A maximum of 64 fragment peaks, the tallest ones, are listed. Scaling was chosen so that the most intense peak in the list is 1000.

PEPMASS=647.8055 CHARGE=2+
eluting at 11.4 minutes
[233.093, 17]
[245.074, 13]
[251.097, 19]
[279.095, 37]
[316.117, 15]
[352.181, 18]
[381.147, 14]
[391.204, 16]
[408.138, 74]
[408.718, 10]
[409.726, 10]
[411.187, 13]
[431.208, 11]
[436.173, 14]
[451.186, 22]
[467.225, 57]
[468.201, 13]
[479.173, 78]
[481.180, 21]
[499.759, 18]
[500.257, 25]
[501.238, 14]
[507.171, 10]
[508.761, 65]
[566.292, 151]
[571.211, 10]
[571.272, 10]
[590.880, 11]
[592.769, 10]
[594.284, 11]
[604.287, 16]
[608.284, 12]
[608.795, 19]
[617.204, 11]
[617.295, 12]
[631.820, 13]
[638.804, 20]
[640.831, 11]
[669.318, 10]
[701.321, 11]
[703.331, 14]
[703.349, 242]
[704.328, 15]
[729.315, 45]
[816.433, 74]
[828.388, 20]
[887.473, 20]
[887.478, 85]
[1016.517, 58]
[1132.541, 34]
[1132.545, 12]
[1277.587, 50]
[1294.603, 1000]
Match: YDEALHVYER
Reliability: 0.99
Modifications: none; Calculated monoisotopic mass: 1293.5990 Da; Precursor mass error: -1.9 ppm; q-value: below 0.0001; Species: Saccharomyces cerevisiae; Precursor neutral mass: 1293.596 Da; Residues whose order the peaks leave open: Y1-D2, Y8-R10
Marked peaks: 279.095 is b2, 352.181 is y5++, 408.138 is b3, 408.718 is y6++, 467.225 is y3, 479.173 is b4, 499.759 is y8-H2O++, 500.257 is y8-NH3++, 508.761 is y8++, 566.292 is y4, 638.804 is parent-H2O++, 701.321 is a6, 703.349 is y5, 729.315 is b6, 816.433 is y6, 828.388 is b7, 887.473 is y7, 1016.517 is y8, 1294.603 is parent

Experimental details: The sample derives from Saccharomyces cerevisiae. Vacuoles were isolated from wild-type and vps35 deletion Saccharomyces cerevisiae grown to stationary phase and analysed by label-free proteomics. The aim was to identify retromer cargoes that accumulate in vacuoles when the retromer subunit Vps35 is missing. Conditions of this sample: strain: BY4741; material: isolated vacuoles; genotype: vps35 deletion; time: stationary phase. Digested with trypsin. Instrument for these spectra: timsTOF Pro.